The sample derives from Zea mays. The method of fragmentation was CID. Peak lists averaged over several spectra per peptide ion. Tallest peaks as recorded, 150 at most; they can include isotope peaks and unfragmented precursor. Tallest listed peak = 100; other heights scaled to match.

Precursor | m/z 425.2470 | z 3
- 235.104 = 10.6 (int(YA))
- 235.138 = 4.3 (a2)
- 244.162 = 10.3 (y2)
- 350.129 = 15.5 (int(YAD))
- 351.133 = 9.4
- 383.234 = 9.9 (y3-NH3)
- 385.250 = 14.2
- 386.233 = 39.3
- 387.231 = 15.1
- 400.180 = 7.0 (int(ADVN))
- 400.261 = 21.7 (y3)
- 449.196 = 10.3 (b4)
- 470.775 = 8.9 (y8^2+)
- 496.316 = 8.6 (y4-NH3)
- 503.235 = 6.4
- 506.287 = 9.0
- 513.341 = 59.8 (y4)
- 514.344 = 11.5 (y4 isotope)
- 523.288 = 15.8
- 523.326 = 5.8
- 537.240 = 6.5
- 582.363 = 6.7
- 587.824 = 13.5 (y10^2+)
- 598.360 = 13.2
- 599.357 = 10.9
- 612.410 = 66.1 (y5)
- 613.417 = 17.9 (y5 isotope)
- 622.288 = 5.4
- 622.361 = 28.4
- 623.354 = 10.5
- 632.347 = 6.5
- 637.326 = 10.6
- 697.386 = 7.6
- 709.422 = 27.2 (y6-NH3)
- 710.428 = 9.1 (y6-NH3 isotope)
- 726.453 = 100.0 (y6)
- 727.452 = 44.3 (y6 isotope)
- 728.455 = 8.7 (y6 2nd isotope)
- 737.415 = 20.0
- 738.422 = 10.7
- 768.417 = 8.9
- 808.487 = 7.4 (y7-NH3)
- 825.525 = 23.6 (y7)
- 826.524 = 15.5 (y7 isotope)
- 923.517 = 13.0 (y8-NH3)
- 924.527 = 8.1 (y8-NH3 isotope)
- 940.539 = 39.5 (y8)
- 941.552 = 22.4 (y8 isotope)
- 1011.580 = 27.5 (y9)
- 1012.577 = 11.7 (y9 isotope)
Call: VYADVNVLRPK
Assignment confidence: 99%
Runners-up: none close
Modified residues: none
Formula: C58H96N16O16
Calculated monoisotopic mass: 1272.7190 Da
Source protein: Casein kinase II subunit alpha (ACK2, P28523)
Location: 6-16